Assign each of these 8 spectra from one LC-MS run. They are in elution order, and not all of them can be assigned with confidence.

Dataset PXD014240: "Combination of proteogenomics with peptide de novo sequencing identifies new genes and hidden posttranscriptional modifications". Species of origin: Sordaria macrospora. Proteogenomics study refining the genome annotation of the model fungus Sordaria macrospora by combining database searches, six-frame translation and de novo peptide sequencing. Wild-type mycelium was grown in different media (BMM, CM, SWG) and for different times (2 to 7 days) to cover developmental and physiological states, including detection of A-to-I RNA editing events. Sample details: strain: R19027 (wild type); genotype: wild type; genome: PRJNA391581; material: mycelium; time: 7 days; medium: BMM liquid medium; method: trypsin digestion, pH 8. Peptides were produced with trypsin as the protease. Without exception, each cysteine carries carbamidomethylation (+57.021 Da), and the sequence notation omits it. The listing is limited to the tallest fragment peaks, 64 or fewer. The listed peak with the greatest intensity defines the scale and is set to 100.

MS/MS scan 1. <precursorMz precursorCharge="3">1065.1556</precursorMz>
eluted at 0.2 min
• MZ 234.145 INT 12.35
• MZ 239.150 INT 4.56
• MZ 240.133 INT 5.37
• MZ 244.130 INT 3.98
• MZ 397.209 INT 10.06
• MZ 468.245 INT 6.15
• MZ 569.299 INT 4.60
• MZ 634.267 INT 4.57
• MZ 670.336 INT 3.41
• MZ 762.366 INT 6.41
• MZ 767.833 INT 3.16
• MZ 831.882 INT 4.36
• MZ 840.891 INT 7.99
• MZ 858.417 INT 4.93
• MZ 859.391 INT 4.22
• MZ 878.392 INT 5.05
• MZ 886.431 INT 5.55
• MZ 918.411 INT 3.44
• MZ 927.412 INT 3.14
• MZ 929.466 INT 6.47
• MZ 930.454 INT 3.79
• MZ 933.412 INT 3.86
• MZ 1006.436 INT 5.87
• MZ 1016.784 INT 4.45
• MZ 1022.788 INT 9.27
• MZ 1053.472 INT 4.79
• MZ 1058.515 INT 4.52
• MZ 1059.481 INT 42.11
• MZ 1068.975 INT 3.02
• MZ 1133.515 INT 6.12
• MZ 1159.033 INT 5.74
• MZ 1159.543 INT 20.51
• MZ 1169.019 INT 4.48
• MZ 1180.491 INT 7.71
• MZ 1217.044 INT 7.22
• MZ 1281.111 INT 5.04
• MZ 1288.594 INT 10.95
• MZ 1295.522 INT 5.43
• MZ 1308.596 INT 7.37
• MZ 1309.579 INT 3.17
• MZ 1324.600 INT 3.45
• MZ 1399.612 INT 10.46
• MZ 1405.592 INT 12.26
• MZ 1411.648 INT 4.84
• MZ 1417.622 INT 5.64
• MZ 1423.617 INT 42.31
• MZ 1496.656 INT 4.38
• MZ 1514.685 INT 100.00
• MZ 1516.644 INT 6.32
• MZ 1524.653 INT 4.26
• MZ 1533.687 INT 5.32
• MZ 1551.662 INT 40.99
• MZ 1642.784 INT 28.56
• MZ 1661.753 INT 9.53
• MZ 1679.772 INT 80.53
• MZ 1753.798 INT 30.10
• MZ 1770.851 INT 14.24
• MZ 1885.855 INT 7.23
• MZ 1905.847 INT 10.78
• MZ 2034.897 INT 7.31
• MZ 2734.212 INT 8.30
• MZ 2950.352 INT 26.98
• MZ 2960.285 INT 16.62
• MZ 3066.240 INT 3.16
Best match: unknown

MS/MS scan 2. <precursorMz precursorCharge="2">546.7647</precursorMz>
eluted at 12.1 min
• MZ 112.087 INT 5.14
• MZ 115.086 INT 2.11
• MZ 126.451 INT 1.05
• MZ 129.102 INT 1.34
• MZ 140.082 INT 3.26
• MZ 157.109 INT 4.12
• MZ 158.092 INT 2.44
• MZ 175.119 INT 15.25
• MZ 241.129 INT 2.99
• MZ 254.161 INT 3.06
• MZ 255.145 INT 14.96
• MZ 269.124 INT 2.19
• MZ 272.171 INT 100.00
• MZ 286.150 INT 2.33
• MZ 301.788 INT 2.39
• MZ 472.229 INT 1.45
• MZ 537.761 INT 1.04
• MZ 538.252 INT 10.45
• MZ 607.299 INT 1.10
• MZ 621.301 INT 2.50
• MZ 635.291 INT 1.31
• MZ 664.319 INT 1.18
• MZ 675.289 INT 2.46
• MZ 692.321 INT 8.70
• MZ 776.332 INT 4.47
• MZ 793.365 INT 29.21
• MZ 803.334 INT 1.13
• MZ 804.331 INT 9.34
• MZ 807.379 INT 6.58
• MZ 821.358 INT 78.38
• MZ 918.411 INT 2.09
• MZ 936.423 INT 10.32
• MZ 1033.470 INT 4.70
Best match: SMSSGRSQPR
Posterior probability: 40%
Fragment matches: 175.119 [y1], 272.171 [y2], 821.358 [b8], 918.411 [b9], 157.109 [y1-H2O], 158.092 [y1-NH3], 254.161 [y2-H2O], 255.145 [y2-NH3], 675.289 [b7-H2O], 803.334 [b8-H2O], 804.331 [b8-NH3], 793.365 [a8], 537.761 [prec-H2O++], 538.252 [prec-NH3++], 112.087 [imm(R-NH3)]

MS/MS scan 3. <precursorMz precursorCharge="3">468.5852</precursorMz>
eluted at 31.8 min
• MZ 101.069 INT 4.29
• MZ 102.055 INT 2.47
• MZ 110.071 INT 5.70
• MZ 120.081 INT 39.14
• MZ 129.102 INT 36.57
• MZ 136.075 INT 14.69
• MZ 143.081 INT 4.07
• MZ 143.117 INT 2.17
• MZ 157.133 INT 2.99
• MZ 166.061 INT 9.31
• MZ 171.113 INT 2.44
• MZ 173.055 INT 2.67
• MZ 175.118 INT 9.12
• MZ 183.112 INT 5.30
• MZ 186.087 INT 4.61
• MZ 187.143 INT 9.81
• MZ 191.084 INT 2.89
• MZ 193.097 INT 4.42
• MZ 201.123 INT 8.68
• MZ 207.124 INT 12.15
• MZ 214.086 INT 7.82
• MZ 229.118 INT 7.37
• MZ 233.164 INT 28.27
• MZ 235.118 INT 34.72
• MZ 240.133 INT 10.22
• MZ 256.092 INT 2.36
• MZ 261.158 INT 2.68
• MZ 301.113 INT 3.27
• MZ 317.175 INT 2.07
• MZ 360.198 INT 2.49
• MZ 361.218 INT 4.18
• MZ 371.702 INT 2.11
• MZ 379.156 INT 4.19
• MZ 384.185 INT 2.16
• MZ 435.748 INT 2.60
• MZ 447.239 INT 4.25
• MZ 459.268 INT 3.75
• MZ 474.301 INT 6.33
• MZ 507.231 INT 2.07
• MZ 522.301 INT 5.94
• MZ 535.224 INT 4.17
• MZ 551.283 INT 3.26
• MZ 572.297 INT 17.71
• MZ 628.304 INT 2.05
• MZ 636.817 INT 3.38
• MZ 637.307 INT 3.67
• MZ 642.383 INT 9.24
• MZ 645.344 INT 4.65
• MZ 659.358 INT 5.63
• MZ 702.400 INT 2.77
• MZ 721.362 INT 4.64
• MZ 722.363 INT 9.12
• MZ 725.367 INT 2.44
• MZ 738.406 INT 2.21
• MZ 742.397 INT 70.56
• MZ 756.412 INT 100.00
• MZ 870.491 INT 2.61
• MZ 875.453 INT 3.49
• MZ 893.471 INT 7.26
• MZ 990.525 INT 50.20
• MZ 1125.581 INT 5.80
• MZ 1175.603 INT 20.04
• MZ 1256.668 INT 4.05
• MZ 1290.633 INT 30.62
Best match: none found

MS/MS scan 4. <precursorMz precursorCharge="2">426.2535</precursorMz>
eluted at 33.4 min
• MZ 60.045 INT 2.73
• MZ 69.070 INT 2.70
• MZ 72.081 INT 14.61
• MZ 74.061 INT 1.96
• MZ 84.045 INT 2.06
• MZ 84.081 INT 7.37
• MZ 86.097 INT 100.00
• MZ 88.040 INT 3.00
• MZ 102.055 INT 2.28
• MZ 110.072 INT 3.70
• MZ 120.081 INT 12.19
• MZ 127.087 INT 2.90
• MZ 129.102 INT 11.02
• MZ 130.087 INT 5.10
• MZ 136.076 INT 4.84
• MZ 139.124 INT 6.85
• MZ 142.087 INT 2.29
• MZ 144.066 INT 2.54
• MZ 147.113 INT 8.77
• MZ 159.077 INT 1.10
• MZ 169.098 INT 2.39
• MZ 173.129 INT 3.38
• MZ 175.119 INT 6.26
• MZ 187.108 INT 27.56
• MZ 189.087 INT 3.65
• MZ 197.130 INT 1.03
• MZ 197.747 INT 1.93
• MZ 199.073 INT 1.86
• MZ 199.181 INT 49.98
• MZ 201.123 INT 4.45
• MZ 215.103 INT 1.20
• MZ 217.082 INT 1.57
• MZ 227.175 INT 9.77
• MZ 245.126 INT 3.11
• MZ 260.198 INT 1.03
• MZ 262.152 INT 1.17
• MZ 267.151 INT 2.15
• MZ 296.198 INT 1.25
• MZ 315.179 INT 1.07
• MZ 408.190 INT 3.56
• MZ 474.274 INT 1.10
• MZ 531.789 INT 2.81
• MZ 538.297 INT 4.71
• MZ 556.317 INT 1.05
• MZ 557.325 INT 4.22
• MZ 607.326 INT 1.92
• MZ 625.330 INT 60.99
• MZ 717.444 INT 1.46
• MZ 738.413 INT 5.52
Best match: IISLYSR
Posterior probability: 85%
Modified residues: none
Order not fixed by the main ion series: L4-Y5
Fragment matches: 175.119 [y1], 262.152 [y2], 538.297 [y4], 625.330 [y5], 738.413 [y6], 227.175 [b2], 245.126 [y2-NH3], 408.190 [y3-NH3], 607.326 [y5-H2O], 296.198 [b3-H2O], 199.181 [a2], 173.129 [int. IS-CO], 201.123 [int. IS], 60.045 [imm(S)], 86.097 [imm(L/I)], 136.076 [imm(Y)]

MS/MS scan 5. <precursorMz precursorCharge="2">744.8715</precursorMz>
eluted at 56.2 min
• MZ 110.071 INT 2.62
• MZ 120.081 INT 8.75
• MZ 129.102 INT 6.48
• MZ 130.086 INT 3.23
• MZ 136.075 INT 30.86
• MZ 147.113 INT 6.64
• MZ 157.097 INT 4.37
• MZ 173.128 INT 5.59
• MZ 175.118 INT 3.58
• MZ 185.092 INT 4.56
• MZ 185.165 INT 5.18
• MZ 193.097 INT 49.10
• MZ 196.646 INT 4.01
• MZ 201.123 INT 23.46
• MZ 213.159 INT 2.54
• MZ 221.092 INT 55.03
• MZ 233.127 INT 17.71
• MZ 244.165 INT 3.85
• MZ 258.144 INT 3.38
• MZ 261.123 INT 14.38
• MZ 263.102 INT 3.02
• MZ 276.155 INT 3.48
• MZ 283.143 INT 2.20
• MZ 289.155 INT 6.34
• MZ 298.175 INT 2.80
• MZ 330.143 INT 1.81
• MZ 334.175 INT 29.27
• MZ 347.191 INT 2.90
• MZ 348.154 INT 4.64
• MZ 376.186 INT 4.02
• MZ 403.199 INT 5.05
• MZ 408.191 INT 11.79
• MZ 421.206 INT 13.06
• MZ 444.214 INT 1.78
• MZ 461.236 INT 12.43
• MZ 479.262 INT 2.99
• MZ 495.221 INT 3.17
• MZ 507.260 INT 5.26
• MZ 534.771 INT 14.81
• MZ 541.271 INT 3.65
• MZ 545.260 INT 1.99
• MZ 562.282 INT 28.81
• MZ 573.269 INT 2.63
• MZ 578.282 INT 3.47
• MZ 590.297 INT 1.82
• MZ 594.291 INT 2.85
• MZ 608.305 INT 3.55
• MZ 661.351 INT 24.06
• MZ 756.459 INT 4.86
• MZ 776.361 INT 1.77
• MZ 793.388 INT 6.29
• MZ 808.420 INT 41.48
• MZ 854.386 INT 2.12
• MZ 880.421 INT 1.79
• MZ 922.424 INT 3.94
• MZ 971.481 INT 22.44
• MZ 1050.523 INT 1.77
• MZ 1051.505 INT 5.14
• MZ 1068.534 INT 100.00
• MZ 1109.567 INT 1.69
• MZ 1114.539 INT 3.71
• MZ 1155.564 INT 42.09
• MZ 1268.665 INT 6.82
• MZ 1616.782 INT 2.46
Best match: unknown

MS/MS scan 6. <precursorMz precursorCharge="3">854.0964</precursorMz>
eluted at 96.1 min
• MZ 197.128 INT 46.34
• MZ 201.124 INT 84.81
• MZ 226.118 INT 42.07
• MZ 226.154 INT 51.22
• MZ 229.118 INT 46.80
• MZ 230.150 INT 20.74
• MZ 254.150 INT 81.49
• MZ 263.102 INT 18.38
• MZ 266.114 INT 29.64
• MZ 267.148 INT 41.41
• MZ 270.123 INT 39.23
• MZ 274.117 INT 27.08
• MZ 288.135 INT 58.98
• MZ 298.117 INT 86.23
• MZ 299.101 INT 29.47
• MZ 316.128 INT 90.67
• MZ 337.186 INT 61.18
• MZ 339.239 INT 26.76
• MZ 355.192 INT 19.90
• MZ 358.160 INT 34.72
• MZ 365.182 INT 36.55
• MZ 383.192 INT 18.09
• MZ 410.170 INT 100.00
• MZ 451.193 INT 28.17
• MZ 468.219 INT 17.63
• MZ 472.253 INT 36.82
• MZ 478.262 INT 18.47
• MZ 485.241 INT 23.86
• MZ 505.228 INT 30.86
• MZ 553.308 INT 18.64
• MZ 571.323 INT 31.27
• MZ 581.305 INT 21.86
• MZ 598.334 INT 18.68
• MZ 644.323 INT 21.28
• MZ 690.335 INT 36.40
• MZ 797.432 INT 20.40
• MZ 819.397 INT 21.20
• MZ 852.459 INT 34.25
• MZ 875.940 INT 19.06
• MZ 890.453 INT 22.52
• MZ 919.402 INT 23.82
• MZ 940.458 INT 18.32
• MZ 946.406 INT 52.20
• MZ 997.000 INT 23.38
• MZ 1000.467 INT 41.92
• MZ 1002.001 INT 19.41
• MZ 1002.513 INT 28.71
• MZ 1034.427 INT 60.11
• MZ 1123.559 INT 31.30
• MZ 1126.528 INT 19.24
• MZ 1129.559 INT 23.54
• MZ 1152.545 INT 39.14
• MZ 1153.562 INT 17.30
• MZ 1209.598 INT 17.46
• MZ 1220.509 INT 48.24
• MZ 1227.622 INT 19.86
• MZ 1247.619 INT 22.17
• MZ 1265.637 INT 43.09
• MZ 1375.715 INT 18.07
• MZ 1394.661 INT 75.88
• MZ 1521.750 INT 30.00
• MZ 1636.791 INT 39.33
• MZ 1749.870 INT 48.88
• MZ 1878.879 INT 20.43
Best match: unassigned

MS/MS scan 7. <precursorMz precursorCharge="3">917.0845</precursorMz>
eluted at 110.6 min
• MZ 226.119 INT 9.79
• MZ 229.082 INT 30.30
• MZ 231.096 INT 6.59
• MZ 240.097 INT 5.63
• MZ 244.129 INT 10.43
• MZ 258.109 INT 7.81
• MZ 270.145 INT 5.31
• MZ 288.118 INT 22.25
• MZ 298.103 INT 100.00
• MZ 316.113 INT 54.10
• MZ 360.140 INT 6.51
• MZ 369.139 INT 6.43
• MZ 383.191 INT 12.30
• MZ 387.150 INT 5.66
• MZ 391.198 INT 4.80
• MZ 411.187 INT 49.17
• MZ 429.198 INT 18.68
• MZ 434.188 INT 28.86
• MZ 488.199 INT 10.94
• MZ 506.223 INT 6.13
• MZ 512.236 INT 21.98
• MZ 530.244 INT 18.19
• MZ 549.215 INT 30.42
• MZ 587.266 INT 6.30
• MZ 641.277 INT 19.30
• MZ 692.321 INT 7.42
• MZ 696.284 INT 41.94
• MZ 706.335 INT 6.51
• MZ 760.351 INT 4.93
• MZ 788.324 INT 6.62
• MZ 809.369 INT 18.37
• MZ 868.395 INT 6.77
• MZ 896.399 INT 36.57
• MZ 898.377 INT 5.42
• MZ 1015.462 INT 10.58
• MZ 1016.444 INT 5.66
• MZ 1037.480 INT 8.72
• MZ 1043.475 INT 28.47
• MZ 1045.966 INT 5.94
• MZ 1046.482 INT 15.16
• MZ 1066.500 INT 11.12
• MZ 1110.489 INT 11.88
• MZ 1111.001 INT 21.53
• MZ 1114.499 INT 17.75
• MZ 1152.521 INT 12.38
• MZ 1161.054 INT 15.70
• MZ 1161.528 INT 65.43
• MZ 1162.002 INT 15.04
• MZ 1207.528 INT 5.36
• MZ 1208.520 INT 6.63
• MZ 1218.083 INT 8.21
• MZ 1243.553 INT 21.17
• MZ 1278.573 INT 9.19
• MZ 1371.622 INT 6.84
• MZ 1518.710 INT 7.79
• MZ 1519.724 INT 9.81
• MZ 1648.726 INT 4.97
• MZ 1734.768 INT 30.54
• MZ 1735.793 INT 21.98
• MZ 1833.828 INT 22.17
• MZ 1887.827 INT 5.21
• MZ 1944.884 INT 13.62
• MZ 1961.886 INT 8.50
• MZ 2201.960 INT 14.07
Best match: no confident match

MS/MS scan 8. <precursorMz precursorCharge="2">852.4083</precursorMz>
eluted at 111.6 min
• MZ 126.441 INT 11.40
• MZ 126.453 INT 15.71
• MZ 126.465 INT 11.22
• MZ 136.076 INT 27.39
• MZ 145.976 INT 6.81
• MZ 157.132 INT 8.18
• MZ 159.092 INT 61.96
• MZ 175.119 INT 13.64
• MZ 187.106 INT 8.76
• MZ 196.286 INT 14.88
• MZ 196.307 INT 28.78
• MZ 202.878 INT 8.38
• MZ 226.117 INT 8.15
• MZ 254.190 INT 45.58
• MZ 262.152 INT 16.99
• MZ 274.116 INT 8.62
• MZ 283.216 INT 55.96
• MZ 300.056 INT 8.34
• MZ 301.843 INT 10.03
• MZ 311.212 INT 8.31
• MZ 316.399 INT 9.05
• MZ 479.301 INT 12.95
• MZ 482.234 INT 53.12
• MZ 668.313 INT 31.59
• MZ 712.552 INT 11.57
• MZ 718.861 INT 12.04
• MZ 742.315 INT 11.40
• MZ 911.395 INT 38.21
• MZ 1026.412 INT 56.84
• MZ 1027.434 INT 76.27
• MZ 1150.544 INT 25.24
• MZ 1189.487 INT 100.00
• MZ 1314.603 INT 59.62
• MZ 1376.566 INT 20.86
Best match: no confident match